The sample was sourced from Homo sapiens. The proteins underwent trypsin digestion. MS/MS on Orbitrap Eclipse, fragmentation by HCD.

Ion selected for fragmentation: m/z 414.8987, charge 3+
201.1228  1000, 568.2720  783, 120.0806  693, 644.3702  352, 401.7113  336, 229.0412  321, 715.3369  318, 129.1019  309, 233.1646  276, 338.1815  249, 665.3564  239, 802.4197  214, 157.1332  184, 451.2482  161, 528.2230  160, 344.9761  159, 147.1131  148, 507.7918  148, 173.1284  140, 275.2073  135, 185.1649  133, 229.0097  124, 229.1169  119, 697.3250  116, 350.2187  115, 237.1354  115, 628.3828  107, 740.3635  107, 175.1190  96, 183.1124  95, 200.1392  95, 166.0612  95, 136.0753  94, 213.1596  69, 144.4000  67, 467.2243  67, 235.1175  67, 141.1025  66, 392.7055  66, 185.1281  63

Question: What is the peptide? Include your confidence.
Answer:
1. DLIVHFQDKK [99%]

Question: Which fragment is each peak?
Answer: y1 = 147.1131 | y2 = 275.2073 | y5 = 665.3564 | y6 = 802.4197 | y6^2+ = 401.7113 | y7^2+ = 451.2482 | y8^2+ = 507.7918 | b2 = 229.1169 | y1-H2O = 129.1019 | y6-H2O^2+ = 392.7055 | a2 = 201.1228 | int IVH = 350.2187 | int HFQD = 528.2230 | imm(F) = 120.0806